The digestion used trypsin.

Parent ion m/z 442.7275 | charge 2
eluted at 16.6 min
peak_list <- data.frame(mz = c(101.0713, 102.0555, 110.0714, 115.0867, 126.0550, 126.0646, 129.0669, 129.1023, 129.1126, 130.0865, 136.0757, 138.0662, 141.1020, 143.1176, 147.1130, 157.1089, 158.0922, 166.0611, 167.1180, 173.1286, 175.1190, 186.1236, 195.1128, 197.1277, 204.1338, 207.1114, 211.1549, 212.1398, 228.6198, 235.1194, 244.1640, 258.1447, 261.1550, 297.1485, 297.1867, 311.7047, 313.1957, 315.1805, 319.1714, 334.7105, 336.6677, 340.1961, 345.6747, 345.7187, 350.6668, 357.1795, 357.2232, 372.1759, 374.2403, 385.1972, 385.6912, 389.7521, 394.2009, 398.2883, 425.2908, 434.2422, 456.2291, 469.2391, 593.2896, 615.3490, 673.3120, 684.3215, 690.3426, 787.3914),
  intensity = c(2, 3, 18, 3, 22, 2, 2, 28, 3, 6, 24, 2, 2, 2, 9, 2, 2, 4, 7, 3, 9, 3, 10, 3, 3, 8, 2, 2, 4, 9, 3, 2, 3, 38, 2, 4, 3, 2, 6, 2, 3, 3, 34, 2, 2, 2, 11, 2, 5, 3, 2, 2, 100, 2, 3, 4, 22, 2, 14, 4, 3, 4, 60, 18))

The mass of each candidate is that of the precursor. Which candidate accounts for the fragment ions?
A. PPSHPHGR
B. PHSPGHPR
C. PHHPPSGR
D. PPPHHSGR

PPPHHSGR, labeled D. Compare the matched b and y ions: 6 for A, 4 for B, 7 for C and 11 for D.

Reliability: 99%
Assignments: Imm-H = 110.0714 | Imm-R = 129.1126 | y1-H2O = 157.1089 | y1-NH3 = 158.0922 | a2 = 167.1180 | y1 = 175.1190 | b2 = 195.1128 | y4++ = 228.6198 | int(PH) = 235.1194 | y5++ = 297.1485 | y3 = 319.1714 | y6-H2O++ = 336.6677 | y6++ = 345.6747 | int(PHH) = 372.1759 | y7-H2O++ = 385.1972 | y7-NH3++ = 385.6912 | y7++ = 394.2009 | y4 = 456.2291 | y5 = 593.2896 | y6-NH3 = 673.3120 | y6 = 690.3426 | y7 = 787.3914